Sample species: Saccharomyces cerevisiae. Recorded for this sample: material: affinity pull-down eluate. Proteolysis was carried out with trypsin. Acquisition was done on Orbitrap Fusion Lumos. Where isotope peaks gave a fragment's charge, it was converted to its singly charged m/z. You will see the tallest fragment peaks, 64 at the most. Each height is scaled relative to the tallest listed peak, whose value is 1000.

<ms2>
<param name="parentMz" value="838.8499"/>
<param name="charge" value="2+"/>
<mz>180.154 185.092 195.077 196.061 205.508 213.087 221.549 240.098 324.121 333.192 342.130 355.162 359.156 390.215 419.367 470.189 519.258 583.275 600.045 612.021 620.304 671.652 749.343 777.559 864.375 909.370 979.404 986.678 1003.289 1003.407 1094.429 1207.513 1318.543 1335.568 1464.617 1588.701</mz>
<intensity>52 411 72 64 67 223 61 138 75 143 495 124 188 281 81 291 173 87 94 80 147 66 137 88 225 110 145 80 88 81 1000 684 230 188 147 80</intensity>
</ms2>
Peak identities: 333.192 y2; 390.215 y3; 519.258 y4; 620.304 y5; 749.343 y6; 864.375 y7; 979.404 y8; 1094.429 y9; 1207.513 y10; 1335.568 y11; 1464.617 y12; 213.087 b2; 342.130 b3; 470.189 b4; 583.275 b5; 1318.543 y11-17; 195.077 b2-18; 324.121 b3-18; 185.092 a2; 355.162 int PEQ
Leading candidate: DPEQIDDDETEGWK (very high)
Share of listed intensity explained: 79%
Cleavages seen: 11 of 13
From protein: Mitochondrial import inner membrane translocase subunit TIM44 (TIM44, Q01852)
Precursor neutral mass: 1675.685 Da
Order not shown by the fragments: D1-P2, W13-K14